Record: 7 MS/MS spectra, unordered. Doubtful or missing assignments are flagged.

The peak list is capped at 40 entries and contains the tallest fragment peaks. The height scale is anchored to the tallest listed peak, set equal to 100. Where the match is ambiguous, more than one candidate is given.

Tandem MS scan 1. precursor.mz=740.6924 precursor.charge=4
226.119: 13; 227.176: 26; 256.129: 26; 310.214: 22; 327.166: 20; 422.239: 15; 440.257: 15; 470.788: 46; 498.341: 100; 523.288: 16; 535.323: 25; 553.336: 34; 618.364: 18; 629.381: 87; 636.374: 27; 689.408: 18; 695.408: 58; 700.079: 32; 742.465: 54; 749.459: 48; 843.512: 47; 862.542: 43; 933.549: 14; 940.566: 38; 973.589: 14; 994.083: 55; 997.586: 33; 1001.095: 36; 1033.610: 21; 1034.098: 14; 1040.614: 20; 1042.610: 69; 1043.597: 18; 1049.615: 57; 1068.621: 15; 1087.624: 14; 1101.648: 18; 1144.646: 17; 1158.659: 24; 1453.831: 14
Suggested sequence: IITGPAPVLPPAALR(me2)TPTPAGPTIMPLIR (35%)
What each peak is: y4 at 498.34; y5 at 629.38; y20^2+ at 1049.62; y6 at 742.47; b8 at 749.46; y7 at 843.51; y8^2+ at 470.79; b9 at 862.54; y8 at 940.57; y19^2+ at 1001.10; b6 at 553.34; y9 at 997.59; y20^3+ at 700.08; int. TGP at 256.13; b2 at 227.18; b6-H2O at 535.32; b3-H2O at 310.21; int. TGPA at 327.17; y20-H2O^2+ at 1040.61; y10 at 1068.62; int. GPA at 226.12

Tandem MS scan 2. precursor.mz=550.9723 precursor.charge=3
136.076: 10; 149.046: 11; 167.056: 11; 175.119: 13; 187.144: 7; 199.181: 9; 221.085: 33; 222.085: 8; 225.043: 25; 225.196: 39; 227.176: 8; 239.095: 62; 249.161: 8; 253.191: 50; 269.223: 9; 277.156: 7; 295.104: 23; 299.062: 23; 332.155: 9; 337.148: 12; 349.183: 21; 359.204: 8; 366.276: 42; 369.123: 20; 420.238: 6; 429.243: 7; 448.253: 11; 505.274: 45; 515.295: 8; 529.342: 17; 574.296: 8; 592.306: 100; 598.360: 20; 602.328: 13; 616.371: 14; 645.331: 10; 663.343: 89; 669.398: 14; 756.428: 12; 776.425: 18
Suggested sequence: (+26)-LLIYSASTLASGVSSR (90%)
Monoisotopic mass: 1649.8988 Da
Explained intensity: 67%
Residues whose order the peaks leave open: L1-L2, A6-T8
What each peak is: y6 at 592.31; y7 at 663.34; b2 at 253.19; y5 at 505.27; b3 at 366.28; a2 at 225.20; y3 at 349.18; b5-H2O at 598.36; y8 at 776.43; b4 at 529.34; b6-H2O at 669.40; b5 at 616.37; y1 at 175.12; b7-H2O at 756.43; y4 at 448.25; Y immonium at 136.08; y7-H2O at 645.33; y3-NH3 at 332.16; int. LI-CO at 199.18; int. LI at 227.18; int. IY-CO at 249.16; y6-H2O at 574.30; int. IY at 277.16

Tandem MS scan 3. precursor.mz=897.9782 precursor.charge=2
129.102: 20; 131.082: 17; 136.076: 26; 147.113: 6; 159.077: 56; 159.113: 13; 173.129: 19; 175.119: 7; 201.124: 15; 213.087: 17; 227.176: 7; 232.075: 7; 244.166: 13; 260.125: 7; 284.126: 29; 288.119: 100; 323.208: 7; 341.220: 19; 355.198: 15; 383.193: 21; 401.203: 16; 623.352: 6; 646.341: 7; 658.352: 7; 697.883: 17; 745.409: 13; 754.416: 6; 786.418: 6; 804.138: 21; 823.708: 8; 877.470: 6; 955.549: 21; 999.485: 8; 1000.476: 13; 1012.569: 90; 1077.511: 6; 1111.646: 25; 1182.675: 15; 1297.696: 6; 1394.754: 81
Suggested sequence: SAELPDAVGPIVQ(deam)LQEK (55%); SAELPDAVGPIVQLQ(deam)EK (40%)
Localization is not certain.
What each peak is (first sequence): b3 at 288.12; y9 at 1012.57; y13 at 1394.75; b2 at 159.08; int. PDA at 284.13; y10 at 1111.65; y8 at 955.55; b4-H2O at 383.19; y1-H2O at 129.10; y13^2+ at 697.88; a2 at 131.08; int. PD at 213.09; b4 at 401.20; y11 at 1182.68; y6 at 745.41; y5 at 646.34; a3 at 260.13; y1 at 147.11; y14^2+ at 754.42; y12 at 1297.70

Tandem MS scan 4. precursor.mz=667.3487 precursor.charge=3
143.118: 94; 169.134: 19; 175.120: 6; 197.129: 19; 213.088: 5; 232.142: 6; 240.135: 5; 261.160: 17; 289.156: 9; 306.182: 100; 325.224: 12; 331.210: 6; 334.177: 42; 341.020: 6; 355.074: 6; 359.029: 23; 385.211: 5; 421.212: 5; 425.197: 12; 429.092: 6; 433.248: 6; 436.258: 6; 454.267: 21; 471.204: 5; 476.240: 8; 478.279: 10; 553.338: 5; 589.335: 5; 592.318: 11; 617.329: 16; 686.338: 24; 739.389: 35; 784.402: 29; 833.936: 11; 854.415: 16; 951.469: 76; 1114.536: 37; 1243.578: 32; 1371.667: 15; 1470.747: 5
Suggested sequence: (cam)-LYVPVKEYPDFNFVGR (70%)
What each peak is: a2 at 306.18; a1 at 143.12; y8 at 951.47; b2 at 334.18; y9 at 1114.54; y6 at 739.39; y10 at 1243.58; y13^2+ at 784.40; y11^2+ at 686.34; int. PVKE at 454.27; int. VP-CO at 169.13; int. VP at 197.13; int. PVKEY at 617.33; y7 at 854.42; y11 at 1371.67; int. PVK at 325.22; y14^2+ at 833.94; y5 at 592.32; y4 at 478.28; y8^2+ at 476.24; y2 at 232.14; y3 at 331.21; b3 at 433.25; y1 at 175.12; y12 at 1470.75; int. PD at 213.09; int. KEY at 421.21

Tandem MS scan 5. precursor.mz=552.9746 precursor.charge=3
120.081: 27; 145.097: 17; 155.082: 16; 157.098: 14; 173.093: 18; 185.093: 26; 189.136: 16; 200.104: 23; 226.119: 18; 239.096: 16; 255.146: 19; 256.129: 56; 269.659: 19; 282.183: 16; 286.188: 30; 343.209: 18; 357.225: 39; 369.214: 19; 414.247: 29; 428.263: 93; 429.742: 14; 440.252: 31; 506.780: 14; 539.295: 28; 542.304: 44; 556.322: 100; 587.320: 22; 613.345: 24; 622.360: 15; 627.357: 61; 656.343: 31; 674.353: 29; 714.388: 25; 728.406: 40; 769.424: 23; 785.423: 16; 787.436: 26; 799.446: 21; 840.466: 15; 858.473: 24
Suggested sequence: SPALAFSLAATAQAAPR(me) (90%)
Monoisotopic mass: 1655.8995 Da
Explained intensity: 76%
Residues whose order the peaks leave open: S1-P2
What each peak is: y5 at 556.32; y4 at 428.26; y6 at 627.36; b3 at 256.13; y7 at 728.41; y3 at 357.23; b7-H2O at 656.34; b5 at 440.25; y2 at 286.19; b7 at 674.35; y5-NH3 at 539.30; F immonium at 120.08; b2 at 185.09; b8 at 787.44; b9 at 858.47; b8-H2O at 769.42; int. AQ at 200.10; b6 at 587.32; y8 at 799.45; b4 at 369.21; int. AT at 173.09; int. AT-CO at 145.10; int. AT-H2O at 155.08; y1 at 189.14; int. PAL at 282.18; b9-H2O at 840.47; a2 at 157.10

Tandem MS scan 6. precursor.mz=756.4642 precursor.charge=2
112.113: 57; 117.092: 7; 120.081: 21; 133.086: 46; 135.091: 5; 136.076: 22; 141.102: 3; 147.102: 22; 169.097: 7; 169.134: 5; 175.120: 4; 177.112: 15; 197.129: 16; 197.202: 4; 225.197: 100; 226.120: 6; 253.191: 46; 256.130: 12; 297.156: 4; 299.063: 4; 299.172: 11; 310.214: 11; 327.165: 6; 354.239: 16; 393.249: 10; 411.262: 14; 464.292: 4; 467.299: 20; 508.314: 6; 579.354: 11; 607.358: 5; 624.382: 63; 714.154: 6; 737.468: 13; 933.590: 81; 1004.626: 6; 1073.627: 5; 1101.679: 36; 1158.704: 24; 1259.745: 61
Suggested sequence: (+26)-IITGPAPVLPPAALR (80%)
What each peak is: a2 at 225.20; y9 at 933.59; y6 at 624.38; y13 at 1259.75; a1 at 112.11; b2 at 253.19; y11 at 1101.68; y12 at 1158.70; y9^2+ at 467.30; int. PV at 197.13; b3 at 354.24; b4 at 411.26; y7 at 737.47; int. TGP at 256.13; int. PVL at 310.21; b6 at 579.35; b4-H2O at 393.25; int. PA at 169.10; int. GPA at 226.12; int. TGPA at 327.17; y10 at 1004.63; b5 at 508.31; y6-NH3 at 607.36; int. PV-CO at 169.13; y1 at 175.12; int. PA-CO at 141.10

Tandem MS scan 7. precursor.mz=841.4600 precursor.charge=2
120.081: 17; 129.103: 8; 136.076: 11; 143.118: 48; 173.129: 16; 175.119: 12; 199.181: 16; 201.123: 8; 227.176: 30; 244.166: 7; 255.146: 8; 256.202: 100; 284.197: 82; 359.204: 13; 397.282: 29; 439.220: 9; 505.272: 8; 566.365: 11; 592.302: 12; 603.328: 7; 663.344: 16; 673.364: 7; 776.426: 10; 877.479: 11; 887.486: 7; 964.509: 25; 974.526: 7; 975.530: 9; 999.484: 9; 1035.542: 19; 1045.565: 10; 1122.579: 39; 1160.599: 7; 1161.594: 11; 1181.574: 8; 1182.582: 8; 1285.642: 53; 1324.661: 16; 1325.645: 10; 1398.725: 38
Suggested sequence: (cam)-LLIYSASTLASGVSSR (60%)
What each peak is: a2 at 256.20; b2 at 284.20; y13 at 1285.64; a1 at 143.12; y12 at 1122.58; y14 at 1398.73; int. LI at 227.18; b3 at 397.28; y10 at 964.51; y11 at 1035.54; y7 at 663.34; int. LI-CO at 199.18; y6 at 592.30; y1 at 175.12; Y immonium at 136.08; y9 at 877.48; y8 at 776.43; y5 at 505.27

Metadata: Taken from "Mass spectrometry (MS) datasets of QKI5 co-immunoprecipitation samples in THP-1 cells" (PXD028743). The sample analysed here came from Homo sapiens. Sample conditions: strain: THP-1; material: nuclear lysate; treatment: anti-QKI5 immunoprecipitation. The protease here was trypsin. Mass spectrometer: Q Exactive. Fragmentation method: HCD.